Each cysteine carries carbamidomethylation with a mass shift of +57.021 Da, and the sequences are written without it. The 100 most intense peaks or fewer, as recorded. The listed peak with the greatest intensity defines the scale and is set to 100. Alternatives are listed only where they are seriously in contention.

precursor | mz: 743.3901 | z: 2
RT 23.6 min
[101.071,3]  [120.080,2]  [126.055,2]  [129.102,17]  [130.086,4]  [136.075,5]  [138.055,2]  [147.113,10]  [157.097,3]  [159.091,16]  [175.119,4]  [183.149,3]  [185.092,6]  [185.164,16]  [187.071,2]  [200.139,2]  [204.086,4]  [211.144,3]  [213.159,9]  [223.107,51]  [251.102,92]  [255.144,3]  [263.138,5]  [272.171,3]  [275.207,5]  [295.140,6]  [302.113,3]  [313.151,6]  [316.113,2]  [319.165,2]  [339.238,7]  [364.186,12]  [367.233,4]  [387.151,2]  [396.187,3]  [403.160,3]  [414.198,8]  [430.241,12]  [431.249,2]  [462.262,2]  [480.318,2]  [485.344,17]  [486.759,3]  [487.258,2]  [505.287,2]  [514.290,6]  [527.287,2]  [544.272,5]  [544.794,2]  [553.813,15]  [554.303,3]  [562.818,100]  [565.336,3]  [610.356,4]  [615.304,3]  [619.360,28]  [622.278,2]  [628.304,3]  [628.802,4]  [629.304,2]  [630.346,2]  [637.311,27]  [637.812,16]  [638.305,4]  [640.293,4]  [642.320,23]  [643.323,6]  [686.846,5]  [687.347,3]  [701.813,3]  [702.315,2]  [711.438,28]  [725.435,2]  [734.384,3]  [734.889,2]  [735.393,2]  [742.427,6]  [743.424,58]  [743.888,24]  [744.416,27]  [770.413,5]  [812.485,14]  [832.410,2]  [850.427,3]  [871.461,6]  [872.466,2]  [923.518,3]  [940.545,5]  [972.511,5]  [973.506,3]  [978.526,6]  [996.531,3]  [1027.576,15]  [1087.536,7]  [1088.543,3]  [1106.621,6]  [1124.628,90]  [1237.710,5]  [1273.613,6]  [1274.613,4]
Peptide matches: {"LVWDTTKPDGTPR": "99%"}
Modifications: none | Molecular formula: C66H104N18O21 | Calculated mass: 1484.7623 Da | Explained intensity: 22% | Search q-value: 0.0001
Fragment ions: imm W (159.091), y1 (175.119), a2 (185.164), b2 (213.159), y2-NH3 (255.144), y2 (272.171), y6-NH3++ (313.151), WDT internal (403.160), y4 (430.241), y9++ (486.759), y9++ M+1 (487.258), y10++ (544.272), y11-H2O++ (628.304), y11-NH3++ (628.802), y11-NH3++ M+1 (629.304), y11++ (637.311), y11++ M+1 (637.812), y6 (642.320), y6 M+1 (643.323), y12++ (686.846), y12++ M+1 (687.347), parent-H2O++ (734.384), parent-H2O++ M+1 (734.889), parent-H2O++ M+2 (735.393), y7 (770.413), y8 (871.461), y8 M+1 (872.466), y9 (972.511), y9 M+1 (973.506), y10 (1087.536), y10 M+1 (1088.543), y11 (1273.613), y11 M+1 (1274.613)

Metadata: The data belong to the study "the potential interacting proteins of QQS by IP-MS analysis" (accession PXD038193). The sample originates from Arabidopsis thaliana. The sample: material: anthers; time: flower stage 12-15; genotype: QQS overexpression (35S:QQS-GFP); extract: anti-GFP immunoprecipitation. Proteolysis was carried out with trypsin. Precursors were fragmented using HCD; instrument: LTQ.